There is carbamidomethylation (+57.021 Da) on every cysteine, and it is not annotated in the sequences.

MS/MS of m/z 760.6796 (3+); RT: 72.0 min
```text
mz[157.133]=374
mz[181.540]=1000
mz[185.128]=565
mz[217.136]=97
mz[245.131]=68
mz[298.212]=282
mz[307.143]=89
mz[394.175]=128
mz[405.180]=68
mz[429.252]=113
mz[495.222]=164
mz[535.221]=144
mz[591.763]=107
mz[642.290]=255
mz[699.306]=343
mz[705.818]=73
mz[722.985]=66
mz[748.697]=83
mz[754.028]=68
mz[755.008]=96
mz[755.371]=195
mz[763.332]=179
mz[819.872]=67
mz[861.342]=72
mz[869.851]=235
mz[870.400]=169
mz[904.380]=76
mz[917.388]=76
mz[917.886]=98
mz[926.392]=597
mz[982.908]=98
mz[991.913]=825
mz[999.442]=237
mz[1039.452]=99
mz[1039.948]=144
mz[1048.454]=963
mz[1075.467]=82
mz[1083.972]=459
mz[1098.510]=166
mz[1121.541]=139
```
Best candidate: LALMLNDMELVEDIFTSCK and a calcium ion in place of two protons (+37.947 Da), position not fixed by the fragments 90%
Source protein: 26S proteasome non-ATPase regulatory subunit 2 (PSMD2, Q13200) | Residues: 268-286 | Neutral mass: 2279.017 Da
Assignments: a2 (157.133); b2 (185.128); LM-CO internal (217.136); LM internal (245.131); b3 (298.212); y2 (307.143); y3 (394.175); b4 (429.252); y4 (495.222); y5 (642.290); y17^3 (699.306); y18^3 (722.985); prec-NH3^3 (755.008); y6 (755.371); y14-NH3^2 (861.342); y14^2 (869.851); y7 (870.400); y15-H2O^2 (917.388); y15-NH3^2 (917.886); y15^2 (926.392); y16-H2O^2 (982.908); y16^2 (991.913); y8 (999.442); y17-H2O^2 (1039.452); y17-NH3^2 (1039.948); y17^2 (1048.454); y18-NH3^2 (1075.467); y18^2 (1083.972); y9 (1098.510)

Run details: The sample is from Homo sapiens. The digest was prepared with trypsin. Tandem mass spectra were obtained on Orbitrap Eclipse.